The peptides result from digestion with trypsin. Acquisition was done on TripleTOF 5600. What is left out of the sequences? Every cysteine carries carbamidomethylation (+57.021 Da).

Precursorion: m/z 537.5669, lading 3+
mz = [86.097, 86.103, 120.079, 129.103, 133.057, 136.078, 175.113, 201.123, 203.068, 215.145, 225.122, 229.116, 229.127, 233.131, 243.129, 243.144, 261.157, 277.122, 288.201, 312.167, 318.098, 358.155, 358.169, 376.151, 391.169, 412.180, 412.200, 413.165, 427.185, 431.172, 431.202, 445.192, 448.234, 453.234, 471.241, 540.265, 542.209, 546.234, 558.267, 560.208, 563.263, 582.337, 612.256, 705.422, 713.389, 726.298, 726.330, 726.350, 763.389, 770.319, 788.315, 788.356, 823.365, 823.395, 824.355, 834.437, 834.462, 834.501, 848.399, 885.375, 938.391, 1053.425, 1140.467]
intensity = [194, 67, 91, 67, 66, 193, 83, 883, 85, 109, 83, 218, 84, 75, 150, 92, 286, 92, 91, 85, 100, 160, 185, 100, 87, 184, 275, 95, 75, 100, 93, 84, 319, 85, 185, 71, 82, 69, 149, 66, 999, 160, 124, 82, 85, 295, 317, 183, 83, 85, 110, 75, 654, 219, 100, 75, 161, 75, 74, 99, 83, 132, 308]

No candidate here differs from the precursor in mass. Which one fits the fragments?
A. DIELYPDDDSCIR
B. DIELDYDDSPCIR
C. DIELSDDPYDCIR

The answer is C, DIELSDDPYDCIR. b and y ions matched to peaks: 6 for A, 6 for B and 14 for C.

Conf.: 0.99
Peak assignments: 86.10 immonium L/I, 136.08 immonium Y, 201.12 a2, 229.12 b2, 288.20 y2, 358.16 b3, 376.15 internal-DPY, 412.20 y6^2, 431.17 internal-LSDD, 431.20 y3-17, 445.19 internal-ELSD, 448.23 y3, 453.23 b4-18, 471.24 b4, 540.27 b5-18, 546.23 y4-17, 558.27 b5, 563.26 y4, 726.33 y5, 770.32 b7-18, 788.32 b7, 823.37 y6, 885.38 b8, 938.39 y7, 1053.43 y8, 1140.47 y9